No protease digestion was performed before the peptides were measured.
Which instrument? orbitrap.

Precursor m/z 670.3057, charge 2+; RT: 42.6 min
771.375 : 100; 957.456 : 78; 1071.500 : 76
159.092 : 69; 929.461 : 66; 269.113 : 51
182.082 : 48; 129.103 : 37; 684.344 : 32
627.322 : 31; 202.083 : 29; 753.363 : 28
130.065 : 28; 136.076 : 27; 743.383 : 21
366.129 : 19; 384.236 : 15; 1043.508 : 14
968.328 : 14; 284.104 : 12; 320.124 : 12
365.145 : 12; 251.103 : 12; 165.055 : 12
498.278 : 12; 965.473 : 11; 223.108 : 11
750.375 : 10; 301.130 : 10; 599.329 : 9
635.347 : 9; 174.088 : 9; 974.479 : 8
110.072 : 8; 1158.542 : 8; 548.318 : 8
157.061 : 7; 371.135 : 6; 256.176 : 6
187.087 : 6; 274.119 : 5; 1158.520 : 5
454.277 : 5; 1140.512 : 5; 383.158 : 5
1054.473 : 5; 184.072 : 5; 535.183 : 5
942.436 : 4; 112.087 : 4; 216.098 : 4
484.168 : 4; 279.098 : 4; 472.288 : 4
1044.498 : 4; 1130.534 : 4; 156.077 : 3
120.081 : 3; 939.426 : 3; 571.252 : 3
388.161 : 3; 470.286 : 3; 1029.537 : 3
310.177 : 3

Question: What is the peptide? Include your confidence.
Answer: RVQNEGSWNSY 99%

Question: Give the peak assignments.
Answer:
ion	m/z
b7	771.38
b8	957.46
b9	1071.50
immonium W	159.09
a8	929.46
y2	269.11
y1	182.08
b6	684.34
b5	627.32
internal-NS	202.08
b7-H2O	753.36
immonium Y	136.08
a7	743.38
y3-NH3	366.13
b3	384.24
a9	1043.51
y3-H2O	365.15
y2-H2O	251.10
b4	498.28
internal-WN	301.13
a5	599.33
internal-NS-CO	174.09
b2	256.18
internal-SW	274.12
b10-H2O	1140.51
y3	383.16
b9-NH3	1054.47
internal-NS-H2O	184.07
immonium R-NH3	112.09
b10-NH3++	571.25
internal-SWN	388.16
a4	470.29

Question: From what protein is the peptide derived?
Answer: Sorting nexin-11 (SNX11, Q9Y5W9), residues 25 to 35.

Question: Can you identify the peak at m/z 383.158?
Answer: That peak, m/z 383.158, is y3: the last 3 residues (NSY), charge 1+.

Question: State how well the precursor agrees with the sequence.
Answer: Against the calculated m/z of 670.3049, the error is +1.2 ppm.